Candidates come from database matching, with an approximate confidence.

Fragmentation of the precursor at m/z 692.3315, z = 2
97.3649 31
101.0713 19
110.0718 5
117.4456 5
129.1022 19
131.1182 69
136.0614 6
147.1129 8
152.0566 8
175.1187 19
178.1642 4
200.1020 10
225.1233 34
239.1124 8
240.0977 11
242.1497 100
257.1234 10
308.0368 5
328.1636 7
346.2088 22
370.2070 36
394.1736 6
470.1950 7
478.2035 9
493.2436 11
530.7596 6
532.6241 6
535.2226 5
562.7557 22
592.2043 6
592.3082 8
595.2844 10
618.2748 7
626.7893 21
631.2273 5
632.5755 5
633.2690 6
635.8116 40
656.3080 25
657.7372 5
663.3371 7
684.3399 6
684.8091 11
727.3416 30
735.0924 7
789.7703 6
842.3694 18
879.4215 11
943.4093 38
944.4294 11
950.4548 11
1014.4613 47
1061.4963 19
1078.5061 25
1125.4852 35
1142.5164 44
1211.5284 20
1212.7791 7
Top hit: IQQATDAYM(ox)AQK
Reliability: almost certain
Elemental formula: C58H94N16O21S; Mass error: -1.1 ppm; Bonds covered: 9 of 11; Precursor neutral mass: 1382.648 Da
Matched peaks: 242.1497 -> b2, 1014.4613 -> y9, 1142.5164 -> y10, 943.4093 -> y8, 370.2070 -> b3, 1125.4852 -> y10-NH3, 225.1233 -> b2-NH3, 727.3416 -> y6, 656.3080 -> y5, 346.2088 -> y3, 562.7557 -> y10-H2O^2, 626.7893 -> y11-H2O^2, 129.1022 -> y1-H2O, 101.0713 -> Imm-Q, 842.3694 -> y7, 493.2436 -> y4, 950.4548 -> y9-CH4SO, 879.4215 -> y8-CH4SO, 200.1020 -> internal QA, 257.1234 -> internal QQ, 147.1129 -> y1, 592.3082 -> y5-CH4SO, 328.1636 -> internal QQA

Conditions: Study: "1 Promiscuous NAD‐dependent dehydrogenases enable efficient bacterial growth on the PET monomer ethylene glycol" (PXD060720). The sample was taken from Paracoccus denitrificans SD1. Sample details: material: cells. enzyme=trypsin. Mass spectrometer Orbitrap Exploris 480, fragmentation HCD.